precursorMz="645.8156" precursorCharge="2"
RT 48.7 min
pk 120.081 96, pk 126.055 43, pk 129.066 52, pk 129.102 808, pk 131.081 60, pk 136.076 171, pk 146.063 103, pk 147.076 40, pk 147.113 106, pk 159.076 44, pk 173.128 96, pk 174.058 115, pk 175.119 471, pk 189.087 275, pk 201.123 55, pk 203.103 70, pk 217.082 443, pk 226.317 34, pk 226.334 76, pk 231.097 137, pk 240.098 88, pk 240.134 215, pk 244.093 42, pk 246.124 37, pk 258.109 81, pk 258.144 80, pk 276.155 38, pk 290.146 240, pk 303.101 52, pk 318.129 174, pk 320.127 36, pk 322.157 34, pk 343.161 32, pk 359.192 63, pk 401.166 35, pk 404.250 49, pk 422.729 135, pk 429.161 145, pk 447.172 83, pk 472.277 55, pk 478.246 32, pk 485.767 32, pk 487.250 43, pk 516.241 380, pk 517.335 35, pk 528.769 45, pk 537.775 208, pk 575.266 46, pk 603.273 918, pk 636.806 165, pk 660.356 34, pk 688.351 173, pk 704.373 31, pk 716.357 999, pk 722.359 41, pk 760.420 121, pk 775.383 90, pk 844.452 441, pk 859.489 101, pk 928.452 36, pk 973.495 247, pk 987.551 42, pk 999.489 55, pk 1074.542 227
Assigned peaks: int. LS-CO = 173.128 | y1 = 175.119 | a2 = 189.087 | int. LS = 201.123 | int. ET-CO = 203.103 | b2 = 217.082 | int. ET = 231.097 | int. EK-H2O = 240.134 | int. EK = 258.144 | y2 = 290.146 | b3 = 318.129 | int. TEK = 359.192 | y7^2 = 422.729 | b4-H2O = 429.161 | b4 = 447.172 | int. TEKL = 472.277 | y8-H2O^2 = 478.246 | y8^2 = 487.250 | y4 = 516.241 | y9-H2O^2 = 528.769 | y9^2 = 537.775 | b5 = 575.266 | y5 = 603.273 | precursor-H2O^2 = 636.806 | a6 = 660.356 | b6 = 688.351 | y6 = 716.357 | b7 = 775.383 | y7 = 844.452 | y8 = 973.495 | y9 = 1074.542
Match: SETEKLSPEDR (0.90)
Calculated mass: 1289.6099 Da
Mass error: +5.2 ppm
Backbone bonds with an ion: 8 of 10
From protein: Ubiquitin carboxyl-terminal hydrolase isozyme L1 (Uchl1, Q00981)
Residues: 119-129
Taxon: Rattus norvegicus
Measured neutral mass: 1289.617 Da
Cleavage: one end was not made by the enzyme

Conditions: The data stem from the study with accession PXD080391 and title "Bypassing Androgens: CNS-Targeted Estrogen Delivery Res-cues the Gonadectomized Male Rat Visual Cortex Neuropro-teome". The sample was taken from Rattus norvegicus. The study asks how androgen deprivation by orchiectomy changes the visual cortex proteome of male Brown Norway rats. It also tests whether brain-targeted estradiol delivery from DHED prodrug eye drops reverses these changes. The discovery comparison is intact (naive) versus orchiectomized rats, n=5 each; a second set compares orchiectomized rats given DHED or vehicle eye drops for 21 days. Sample details: strain: Brown Norway; material: visual cortex; treatment: orchiectomy. Digestion of the proteins employed trypsin. Instrument | Orbitrap Exploris 480.